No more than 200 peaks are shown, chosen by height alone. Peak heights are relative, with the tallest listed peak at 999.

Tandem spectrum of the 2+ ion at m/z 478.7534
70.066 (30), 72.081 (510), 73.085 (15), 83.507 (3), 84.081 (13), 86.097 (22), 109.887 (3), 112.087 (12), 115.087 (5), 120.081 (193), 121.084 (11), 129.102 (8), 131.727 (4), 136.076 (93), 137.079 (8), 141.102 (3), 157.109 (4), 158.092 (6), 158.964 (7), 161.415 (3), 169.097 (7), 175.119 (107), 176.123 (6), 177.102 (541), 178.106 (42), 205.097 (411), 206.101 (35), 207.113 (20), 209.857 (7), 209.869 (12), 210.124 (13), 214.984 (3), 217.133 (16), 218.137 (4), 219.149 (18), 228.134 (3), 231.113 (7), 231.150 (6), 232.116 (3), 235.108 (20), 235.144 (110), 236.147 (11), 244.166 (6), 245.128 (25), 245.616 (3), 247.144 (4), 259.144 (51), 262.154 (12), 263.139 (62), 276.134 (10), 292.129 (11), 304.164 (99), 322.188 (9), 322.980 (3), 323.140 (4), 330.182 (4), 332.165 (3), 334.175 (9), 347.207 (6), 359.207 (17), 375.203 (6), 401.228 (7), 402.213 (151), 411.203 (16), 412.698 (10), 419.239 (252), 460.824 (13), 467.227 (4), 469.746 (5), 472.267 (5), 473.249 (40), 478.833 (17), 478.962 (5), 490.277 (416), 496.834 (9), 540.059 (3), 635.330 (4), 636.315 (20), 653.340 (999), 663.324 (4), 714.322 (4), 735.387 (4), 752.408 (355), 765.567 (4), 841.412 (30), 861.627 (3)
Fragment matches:
  175.119 y1 +R
  322.188 y2 +F
  419.239 y3 +P
  490.277 y4 +A
  653.340 y5 +Y
  752.408 y6 +V
  205.097 b2 +GF
  304.164 b3 +V
  467.227 b4 +Y
  157.109 y1-H2O
  158.092 y1-NH3
  401.228 y3-H2O
  402.213 y3-NH3
  472.267 y4-H2O
  473.249 y4-NH3
  636.315 y5-NH3
  735.387 y6-NH3
  177.102 a2
  469.746 prec-H2O++
  141.102 int. AP-CO
  169.097 int. AP
  207.113 int. YA-CO
  217.133 int. PF-CO
  219.149 int. FV-CO
  235.108 int. YA
  235.144 int. VY-CO
  245.128 int. PF
  247.144 int. FV
  263.139 int. VY
  334.175 int. VYA
  70.066 imm(P)
  72.081 imm(V)
  112.087 imm(R-NH3)
  120.081 imm(F)
  136.076 imm(Y)
  73.085 imm(V) isotope
  121.084 imm(F) isotope
  137.079 imm(Y) isotope
  176.123 y1 isotope
  178.106 a2 isotope
  206.101 b2 isotope
  218.137 int. PF-CO isotope
  236.147 int. VY-CO isotope
Top hit: GFVYAPFR
Confidence in the match: almost certain, 99%
Mods: none
Formula: C48H65N11O10
Precursor error: +0.7 ppm
Explained intensity: 93%
Backbone bonds with an ion: 6 of 7
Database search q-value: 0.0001
Protein's organism: Nitrososphaera viennensis
Precursor neutral mass: 955.492 Da
Order not fixed by the main ion series: G1-F2

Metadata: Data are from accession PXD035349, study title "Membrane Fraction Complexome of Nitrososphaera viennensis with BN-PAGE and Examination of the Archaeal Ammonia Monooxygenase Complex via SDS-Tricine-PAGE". The sample analysed here came from Nitrososphaera viennensis EN76. Experimental condition: strain: EN76; material: membrane fraction; medium: freshwater medium with ammonium chloride and pyruvate; setting: continuous bioreactor culture; extract: n-dodecyl-beta-D-maltoside solubilised membrane proteins, gel bands. The peptides come from proteins digested with trypsin. Instrument for these spectra: Q Exactive HF. Where isotope peaks gave a fragment's charge, it was converted to its singly charged m/z.